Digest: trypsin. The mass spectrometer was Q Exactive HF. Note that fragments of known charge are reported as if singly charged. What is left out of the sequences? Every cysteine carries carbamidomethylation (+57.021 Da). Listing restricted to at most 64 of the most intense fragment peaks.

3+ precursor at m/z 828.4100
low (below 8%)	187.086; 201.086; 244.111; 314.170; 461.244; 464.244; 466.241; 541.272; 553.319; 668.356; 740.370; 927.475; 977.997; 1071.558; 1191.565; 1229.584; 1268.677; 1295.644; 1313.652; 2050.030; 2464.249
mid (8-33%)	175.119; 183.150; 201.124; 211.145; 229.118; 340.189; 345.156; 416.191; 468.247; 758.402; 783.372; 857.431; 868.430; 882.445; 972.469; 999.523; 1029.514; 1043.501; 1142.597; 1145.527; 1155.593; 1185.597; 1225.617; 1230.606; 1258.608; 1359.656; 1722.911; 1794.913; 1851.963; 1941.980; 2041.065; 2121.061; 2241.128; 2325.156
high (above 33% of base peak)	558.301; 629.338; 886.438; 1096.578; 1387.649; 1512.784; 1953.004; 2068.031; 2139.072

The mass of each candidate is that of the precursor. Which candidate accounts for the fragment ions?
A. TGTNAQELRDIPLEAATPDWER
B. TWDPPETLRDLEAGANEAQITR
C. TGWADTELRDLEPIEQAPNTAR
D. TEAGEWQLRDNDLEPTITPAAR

Pick C, TGWADTELRDLEPIEQAPNTAR.

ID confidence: firm, 99%
Assignments: 175.119 [y1]; 183.150 [internal PI-CO]; 201.124 [internal DL-CO]; 211.145 [internal PI]; 229.118 [internal DL]; 340.189 [internal LEP]; 345.156 [b3]; 416.191 [b4]; 461.244 [y4]; 468.247 [internal PIEQ]; 541.272 [y5-NH3]; 558.301 [y5]; 629.338 [y6]; 740.370 [y7-NH3]; 868.430 [y8-H2O]; 886.438 [y8]; 999.523 [y9]; 1096.578 [y10]; 1145.527 [b10]; 1225.617 [y11]; 1230.606 [a11]; 1258.608 [b11]; 1359.656 [a12]; 1387.649 [b12]; 1722.911 [y15]; 1851.963 [y16]; 1953.004 [y17]; 2050.030 [y18-H2O]; 2068.031 [y18]; 2121.061 [y19-H2O]; 2139.072 [y19]; 2325.156 [y20]